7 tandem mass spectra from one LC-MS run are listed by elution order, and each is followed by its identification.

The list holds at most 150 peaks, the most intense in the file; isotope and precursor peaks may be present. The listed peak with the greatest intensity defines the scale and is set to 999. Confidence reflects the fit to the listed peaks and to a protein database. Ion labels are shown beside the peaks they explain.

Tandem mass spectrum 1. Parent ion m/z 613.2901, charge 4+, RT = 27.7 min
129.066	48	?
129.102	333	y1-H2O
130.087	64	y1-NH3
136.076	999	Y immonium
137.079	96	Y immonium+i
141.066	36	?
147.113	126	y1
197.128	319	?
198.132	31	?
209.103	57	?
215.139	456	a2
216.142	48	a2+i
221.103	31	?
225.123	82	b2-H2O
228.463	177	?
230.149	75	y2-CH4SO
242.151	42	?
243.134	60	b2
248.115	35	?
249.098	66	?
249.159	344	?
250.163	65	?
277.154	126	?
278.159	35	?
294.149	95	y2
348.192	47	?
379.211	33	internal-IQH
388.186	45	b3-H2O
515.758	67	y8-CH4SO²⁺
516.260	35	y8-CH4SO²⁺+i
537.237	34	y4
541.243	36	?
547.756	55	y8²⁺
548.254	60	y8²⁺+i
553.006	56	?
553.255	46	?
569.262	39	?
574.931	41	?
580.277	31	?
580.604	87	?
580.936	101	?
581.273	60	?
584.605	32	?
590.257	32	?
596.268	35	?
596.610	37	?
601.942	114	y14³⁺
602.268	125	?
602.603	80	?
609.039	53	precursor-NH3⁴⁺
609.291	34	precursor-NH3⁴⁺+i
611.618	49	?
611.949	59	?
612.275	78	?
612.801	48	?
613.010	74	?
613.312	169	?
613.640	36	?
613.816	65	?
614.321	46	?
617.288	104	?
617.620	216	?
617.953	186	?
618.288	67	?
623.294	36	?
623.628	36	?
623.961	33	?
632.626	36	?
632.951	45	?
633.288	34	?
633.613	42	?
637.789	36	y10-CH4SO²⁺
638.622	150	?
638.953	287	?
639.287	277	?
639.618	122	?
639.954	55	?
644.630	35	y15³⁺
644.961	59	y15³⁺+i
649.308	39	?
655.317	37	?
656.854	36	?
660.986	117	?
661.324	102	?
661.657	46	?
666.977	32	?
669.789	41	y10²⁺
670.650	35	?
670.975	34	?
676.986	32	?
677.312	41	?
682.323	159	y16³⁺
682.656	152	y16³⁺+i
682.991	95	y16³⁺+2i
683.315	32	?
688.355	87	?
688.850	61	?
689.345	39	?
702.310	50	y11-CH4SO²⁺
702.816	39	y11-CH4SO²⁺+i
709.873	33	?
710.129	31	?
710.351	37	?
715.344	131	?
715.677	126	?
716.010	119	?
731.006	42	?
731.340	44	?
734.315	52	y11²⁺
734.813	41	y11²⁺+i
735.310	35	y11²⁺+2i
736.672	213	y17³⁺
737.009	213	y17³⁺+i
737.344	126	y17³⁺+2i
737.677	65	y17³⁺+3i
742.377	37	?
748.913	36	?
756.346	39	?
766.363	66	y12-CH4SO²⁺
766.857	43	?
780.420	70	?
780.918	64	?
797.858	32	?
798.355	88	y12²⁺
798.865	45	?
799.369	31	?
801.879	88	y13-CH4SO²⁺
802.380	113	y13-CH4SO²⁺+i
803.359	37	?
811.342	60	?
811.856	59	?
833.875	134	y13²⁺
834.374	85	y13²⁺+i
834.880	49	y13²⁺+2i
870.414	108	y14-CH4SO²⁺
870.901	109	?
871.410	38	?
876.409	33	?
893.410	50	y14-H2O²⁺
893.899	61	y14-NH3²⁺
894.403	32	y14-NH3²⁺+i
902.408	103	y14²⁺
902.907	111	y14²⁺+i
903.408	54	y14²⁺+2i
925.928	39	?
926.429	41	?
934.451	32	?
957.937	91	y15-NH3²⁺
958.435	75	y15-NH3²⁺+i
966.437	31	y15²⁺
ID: ELYIQHAKEDETRYHNEM[Oxidation]K, very high

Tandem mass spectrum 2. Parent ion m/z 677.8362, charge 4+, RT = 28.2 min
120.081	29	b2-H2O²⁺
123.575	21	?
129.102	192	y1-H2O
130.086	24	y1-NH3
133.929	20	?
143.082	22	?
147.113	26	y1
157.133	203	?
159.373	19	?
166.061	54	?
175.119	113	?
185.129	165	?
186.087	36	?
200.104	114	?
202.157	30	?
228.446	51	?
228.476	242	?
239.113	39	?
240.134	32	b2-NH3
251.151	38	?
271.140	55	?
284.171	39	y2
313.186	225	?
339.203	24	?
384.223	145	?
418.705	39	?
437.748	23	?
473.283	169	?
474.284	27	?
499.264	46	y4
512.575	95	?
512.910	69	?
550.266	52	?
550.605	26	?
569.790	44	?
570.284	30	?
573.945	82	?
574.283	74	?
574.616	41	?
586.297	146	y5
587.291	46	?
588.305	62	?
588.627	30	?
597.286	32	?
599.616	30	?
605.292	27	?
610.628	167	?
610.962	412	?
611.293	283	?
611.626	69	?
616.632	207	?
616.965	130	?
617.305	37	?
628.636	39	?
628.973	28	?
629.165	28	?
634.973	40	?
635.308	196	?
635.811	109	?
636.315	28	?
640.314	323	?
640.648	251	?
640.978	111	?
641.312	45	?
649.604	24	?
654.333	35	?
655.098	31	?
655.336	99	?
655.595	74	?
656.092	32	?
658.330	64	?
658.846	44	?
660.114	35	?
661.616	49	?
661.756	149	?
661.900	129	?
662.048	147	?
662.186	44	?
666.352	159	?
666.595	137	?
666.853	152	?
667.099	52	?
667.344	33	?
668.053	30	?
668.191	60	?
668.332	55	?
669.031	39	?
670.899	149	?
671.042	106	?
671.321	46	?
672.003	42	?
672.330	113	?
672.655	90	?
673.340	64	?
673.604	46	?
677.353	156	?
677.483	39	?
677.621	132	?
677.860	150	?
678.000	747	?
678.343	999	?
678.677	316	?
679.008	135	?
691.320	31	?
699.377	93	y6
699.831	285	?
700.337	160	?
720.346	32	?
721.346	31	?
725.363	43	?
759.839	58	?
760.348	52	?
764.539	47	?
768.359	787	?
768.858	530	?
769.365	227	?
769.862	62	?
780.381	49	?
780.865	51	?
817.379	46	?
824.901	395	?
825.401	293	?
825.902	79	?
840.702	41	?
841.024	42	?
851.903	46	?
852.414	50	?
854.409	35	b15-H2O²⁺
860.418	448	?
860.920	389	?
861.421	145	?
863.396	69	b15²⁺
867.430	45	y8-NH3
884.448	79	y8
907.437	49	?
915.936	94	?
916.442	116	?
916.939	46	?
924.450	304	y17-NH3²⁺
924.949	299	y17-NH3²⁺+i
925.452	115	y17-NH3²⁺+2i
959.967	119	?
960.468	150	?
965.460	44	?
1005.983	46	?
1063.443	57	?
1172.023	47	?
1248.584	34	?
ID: KQEDNQTEEHKAVSTVGQISSQHK, high
Further peaks fit a co-eluting peptide: LAQALHEMREQHDAQVR, charge 3, m/z 678.01; its peaks: y1 175.119, b2 185.129, b3 313.186, b4 384.223, y4 473.283, y5 588.305, y6 725.363

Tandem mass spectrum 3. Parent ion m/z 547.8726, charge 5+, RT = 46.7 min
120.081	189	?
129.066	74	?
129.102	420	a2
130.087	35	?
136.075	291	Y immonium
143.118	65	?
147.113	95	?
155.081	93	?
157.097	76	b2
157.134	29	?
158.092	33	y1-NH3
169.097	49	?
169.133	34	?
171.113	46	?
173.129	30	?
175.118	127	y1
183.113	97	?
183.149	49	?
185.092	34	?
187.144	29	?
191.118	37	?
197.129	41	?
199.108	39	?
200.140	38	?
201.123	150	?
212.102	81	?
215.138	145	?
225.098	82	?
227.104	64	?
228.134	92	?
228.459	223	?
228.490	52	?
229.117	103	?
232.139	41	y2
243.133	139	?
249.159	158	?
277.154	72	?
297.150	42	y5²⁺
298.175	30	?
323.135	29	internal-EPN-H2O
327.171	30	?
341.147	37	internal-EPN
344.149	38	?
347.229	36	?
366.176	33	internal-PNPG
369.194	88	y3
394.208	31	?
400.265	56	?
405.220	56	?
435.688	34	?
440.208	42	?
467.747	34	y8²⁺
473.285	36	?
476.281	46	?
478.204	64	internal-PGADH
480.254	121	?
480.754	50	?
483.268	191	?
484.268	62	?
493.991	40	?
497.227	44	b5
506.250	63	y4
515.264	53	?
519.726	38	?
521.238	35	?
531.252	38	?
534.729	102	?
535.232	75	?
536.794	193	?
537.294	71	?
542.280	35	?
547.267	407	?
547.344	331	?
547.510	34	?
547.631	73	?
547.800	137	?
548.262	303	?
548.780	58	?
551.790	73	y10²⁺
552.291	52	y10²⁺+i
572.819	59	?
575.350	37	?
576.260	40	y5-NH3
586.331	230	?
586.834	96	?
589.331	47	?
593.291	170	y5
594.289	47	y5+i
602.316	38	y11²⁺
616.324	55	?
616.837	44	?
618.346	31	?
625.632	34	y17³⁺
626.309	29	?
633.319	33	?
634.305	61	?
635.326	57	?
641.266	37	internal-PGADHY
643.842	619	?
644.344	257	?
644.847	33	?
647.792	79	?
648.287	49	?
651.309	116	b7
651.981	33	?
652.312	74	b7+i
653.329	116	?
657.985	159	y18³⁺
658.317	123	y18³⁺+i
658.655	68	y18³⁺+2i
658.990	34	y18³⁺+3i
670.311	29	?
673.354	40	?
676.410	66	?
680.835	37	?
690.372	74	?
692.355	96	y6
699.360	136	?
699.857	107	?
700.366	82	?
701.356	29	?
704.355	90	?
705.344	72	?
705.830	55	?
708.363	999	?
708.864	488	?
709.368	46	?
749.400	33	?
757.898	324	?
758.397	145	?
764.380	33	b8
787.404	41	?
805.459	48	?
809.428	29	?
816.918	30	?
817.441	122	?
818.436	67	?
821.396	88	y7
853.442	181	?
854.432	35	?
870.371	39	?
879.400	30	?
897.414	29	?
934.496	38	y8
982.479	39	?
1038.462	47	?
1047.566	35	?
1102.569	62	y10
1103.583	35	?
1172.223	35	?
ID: GVEPNPGIPGADHYQTPALEVSHHGR, very high

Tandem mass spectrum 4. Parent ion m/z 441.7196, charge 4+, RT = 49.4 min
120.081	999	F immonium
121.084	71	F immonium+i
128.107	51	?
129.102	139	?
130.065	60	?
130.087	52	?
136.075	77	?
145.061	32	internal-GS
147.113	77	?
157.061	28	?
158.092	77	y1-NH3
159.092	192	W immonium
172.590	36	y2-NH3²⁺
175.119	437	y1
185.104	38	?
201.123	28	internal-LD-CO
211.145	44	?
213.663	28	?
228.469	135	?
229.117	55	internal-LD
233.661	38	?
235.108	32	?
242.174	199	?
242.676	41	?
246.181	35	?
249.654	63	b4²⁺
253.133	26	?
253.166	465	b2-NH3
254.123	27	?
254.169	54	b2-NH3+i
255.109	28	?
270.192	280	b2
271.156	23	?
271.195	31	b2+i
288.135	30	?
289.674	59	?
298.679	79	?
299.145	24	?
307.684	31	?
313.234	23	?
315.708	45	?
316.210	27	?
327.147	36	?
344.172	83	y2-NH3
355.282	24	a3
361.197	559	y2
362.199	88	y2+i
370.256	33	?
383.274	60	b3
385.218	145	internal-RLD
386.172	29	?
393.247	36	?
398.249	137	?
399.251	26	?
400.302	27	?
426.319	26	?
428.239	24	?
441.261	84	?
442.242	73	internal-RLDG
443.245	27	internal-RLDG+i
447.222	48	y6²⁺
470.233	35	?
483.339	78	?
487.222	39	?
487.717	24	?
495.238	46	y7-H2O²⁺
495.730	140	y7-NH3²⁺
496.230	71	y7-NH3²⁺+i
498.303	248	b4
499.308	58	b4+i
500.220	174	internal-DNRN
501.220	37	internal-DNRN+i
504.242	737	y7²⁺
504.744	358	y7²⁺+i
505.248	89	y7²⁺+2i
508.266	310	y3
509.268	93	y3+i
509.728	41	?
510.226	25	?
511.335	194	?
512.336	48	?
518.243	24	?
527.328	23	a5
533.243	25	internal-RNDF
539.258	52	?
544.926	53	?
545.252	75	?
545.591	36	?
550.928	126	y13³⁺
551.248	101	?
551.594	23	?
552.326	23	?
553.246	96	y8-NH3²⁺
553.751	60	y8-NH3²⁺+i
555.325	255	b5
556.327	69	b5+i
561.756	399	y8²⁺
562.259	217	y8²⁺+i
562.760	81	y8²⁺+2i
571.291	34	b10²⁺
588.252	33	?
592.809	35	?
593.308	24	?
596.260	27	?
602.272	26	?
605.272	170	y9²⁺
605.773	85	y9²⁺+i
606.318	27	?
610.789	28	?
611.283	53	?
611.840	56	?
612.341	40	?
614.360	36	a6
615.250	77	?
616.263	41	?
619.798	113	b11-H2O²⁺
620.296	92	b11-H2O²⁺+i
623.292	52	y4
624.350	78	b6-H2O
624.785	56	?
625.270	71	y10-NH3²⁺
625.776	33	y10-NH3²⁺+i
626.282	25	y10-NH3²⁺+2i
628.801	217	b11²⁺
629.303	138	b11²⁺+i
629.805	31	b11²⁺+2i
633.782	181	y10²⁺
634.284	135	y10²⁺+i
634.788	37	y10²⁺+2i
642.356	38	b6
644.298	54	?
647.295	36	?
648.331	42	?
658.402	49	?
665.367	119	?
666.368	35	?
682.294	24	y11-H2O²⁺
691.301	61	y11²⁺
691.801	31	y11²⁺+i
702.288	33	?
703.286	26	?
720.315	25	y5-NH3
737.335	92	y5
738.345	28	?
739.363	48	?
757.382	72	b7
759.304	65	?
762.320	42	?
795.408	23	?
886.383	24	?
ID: LRLDGSDNRNDFWR, very high

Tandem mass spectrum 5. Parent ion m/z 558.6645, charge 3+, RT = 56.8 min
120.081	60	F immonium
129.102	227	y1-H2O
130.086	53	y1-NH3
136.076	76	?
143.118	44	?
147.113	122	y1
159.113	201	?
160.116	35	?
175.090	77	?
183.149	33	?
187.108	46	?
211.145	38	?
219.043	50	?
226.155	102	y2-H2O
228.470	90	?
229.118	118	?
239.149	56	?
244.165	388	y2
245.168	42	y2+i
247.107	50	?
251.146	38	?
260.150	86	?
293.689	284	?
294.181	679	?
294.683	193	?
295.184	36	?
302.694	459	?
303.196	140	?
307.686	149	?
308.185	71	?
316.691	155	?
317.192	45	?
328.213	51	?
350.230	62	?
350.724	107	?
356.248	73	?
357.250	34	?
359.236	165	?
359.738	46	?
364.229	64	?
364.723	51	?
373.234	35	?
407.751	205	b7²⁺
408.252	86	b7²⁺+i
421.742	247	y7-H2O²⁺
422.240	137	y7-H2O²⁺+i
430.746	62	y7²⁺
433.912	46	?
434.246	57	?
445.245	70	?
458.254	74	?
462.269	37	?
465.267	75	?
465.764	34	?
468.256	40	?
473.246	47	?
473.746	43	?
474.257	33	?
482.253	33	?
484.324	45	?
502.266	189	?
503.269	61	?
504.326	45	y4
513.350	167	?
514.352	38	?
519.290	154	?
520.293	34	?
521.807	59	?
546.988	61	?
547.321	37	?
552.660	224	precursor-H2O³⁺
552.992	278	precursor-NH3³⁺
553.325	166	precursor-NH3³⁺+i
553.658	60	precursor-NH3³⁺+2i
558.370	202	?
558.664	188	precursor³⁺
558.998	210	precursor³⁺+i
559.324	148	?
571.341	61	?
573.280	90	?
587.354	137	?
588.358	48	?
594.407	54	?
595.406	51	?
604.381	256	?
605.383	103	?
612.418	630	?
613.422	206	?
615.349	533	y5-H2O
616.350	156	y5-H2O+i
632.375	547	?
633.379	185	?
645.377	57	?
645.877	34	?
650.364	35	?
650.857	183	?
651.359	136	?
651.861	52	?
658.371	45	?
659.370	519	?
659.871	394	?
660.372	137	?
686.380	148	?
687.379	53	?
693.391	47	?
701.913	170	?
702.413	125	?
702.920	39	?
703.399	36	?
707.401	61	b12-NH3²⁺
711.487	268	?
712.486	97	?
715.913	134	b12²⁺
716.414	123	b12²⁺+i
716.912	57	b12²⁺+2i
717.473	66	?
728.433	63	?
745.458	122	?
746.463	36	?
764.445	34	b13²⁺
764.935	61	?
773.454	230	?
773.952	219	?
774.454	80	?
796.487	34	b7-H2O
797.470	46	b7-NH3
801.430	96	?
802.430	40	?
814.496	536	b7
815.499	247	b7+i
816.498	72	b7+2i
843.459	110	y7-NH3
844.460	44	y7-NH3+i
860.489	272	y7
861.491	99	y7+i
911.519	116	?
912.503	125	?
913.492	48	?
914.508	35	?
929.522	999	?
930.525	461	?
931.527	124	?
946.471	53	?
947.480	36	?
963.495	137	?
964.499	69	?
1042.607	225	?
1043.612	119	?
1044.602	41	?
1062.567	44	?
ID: LFQRVIGINELFPK, high

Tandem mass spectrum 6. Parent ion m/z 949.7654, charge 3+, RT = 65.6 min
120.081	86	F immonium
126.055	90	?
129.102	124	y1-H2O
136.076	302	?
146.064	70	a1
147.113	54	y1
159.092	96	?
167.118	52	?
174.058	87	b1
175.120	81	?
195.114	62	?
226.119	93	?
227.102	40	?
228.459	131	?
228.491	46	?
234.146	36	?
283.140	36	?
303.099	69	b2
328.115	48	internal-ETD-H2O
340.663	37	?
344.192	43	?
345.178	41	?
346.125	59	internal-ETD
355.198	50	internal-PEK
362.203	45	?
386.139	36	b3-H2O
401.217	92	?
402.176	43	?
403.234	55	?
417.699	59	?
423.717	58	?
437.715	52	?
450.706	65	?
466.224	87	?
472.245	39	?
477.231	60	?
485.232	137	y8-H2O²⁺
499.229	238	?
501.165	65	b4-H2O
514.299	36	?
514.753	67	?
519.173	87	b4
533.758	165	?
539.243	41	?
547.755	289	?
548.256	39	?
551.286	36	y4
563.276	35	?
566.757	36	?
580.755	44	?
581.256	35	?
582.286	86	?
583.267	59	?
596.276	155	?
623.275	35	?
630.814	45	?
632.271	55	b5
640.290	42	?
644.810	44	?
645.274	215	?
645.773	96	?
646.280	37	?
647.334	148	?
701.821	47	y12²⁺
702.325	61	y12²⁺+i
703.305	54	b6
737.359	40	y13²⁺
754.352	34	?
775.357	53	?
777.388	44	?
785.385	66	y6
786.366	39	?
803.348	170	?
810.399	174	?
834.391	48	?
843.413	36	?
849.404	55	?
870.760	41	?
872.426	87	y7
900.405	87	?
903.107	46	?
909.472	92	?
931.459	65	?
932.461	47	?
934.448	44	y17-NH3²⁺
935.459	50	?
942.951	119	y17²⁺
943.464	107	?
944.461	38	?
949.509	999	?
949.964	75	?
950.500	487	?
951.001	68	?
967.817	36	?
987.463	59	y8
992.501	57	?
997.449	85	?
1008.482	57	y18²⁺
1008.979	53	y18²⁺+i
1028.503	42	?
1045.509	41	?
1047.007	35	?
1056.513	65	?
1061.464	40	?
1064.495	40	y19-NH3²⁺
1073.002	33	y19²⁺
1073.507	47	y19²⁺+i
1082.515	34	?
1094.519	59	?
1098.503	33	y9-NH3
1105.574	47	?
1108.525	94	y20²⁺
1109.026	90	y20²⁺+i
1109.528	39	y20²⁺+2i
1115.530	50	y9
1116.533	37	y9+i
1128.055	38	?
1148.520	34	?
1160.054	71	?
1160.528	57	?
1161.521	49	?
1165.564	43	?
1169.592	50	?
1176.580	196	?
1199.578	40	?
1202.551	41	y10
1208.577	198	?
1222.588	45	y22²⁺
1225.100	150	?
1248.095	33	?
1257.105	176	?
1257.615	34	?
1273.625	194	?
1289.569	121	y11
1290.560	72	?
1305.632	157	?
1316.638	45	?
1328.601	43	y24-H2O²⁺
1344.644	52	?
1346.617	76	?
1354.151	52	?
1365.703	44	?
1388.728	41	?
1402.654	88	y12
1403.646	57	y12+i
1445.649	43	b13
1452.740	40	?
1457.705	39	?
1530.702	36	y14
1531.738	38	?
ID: [Acetyl]-METDLAEMPEKGALSSQDSPHFQEK, very high

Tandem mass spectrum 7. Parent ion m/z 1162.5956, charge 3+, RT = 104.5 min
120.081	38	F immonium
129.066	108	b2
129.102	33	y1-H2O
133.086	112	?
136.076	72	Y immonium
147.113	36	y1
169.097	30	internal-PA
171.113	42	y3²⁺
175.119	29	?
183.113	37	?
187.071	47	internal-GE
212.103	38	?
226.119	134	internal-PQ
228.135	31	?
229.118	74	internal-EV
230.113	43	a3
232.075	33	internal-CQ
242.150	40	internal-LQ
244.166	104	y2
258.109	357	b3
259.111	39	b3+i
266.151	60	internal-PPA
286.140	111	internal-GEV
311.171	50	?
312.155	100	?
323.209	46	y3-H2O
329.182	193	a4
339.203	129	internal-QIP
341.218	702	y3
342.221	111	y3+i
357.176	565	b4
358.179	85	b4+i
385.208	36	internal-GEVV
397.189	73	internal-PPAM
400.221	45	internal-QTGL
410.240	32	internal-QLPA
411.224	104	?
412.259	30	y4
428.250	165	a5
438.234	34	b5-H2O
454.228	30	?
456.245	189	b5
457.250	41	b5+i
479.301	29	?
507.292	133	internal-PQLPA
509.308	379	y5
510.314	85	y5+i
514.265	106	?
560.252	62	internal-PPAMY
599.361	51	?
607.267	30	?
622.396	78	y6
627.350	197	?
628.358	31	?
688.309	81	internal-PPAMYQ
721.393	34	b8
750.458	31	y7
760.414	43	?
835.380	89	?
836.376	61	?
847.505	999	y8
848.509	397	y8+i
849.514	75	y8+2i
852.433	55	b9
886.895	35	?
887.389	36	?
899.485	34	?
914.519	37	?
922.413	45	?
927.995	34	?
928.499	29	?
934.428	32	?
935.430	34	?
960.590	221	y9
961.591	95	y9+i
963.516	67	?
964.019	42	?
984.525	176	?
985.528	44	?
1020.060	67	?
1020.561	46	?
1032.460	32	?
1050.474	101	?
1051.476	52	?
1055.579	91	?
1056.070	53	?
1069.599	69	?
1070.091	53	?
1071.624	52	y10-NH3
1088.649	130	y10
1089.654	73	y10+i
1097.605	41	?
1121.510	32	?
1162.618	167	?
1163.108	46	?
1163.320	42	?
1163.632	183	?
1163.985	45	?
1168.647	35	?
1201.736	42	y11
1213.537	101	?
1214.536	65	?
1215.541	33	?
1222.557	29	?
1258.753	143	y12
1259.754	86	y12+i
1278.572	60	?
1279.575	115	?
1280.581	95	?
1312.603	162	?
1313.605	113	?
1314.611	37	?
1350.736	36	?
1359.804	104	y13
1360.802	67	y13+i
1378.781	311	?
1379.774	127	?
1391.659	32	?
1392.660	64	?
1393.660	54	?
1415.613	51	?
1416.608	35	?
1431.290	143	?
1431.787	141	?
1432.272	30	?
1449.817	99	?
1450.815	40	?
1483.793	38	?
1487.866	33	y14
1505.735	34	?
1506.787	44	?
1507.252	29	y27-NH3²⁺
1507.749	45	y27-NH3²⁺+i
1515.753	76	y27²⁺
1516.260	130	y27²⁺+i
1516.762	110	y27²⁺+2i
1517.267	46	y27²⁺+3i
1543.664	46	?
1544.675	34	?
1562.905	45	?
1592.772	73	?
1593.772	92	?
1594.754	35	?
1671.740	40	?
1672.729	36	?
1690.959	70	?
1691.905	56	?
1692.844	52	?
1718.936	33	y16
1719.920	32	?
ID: AGEVVPPAMYQFSQYVCQQTGLQIPQLPAPPK, very high

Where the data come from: Organism(s): Homo sapiens. Experimental condition: strain: HEK-293T; material: nuclear extract; extract: mNeonGreen-Trap immunoprecipitation. The protease here was trypsin. Tandem mass spectra were obtained on Orbitrap Exploris 480 by means of HCD fragmentation.